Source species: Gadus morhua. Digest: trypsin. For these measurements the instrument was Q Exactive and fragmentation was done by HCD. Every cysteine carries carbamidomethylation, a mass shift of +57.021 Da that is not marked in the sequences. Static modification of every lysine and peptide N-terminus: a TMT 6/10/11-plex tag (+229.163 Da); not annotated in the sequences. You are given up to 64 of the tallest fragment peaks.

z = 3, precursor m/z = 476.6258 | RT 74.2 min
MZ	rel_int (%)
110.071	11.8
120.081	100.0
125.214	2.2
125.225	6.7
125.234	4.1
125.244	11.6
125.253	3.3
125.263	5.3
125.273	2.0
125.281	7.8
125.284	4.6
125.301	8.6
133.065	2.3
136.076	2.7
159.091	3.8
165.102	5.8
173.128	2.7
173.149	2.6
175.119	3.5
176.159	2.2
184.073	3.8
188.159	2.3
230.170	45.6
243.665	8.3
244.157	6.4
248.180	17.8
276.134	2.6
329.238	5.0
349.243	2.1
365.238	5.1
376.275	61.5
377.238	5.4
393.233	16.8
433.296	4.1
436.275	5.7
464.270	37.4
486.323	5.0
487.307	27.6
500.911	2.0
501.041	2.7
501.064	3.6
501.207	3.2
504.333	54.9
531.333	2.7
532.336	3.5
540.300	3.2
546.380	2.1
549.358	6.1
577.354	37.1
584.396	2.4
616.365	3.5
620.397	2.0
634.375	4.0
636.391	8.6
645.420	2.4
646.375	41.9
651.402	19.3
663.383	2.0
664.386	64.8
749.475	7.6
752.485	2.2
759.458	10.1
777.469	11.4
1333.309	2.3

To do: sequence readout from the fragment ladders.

The precursor ion at m/z 476.6258 carries charge 3+, so its neutral mass is 1426.856 Da.

y ladder, starting at 19.018 for water plus a proton, read from the C-terminus:
y1 376.275: +357.257 = K(+229.16)
y2 504.333: +128.058 = Q
y3 651.402: +147.069 = F
Step from the final y ion to the whole peptide (MH+): 776.46 = a gap, left open

We read the b series from the N-terminus, starting from a proton (1.007):
b1 393.233: +392.226 = Y with the terminal +229.16
b2 464.270: +71.037 = A
b3 577.354: +113.084 = L/I
b4 664.386: +87.032 = S
b5 777.469: +113.083 = L/I
From the last b ion to the whole peptide (MH+, less water): 632.38 = a gap, left open

The matched sequence, YALSLFQK, has a theoretical mass of 1426.859 Da. Telling L from I takes more than these masses.

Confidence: 99%
Fragment matches: 376.275 y1 +K, 504.333 y2 +Q, 651.402 y3 +F, 393.233 b1 +Y, 464.270 b2 +A, 577.354 b3 +L, 664.386 b4 +S, 777.469 b5 +L, 486.323 y2-H2O, 487.307 y2-NH3, 244.157 y2-NH3++, 634.375 y3-NH3, 646.375 b4-H2O, 759.458 b5-H2O, 365.238 a1, 436.275 a2, 549.358 a3, 636.391 a4, 749.475 a5, 276.134 int FQ, 120.081 immonium F, 136.076 immonium Y, 230.170 cleaved tag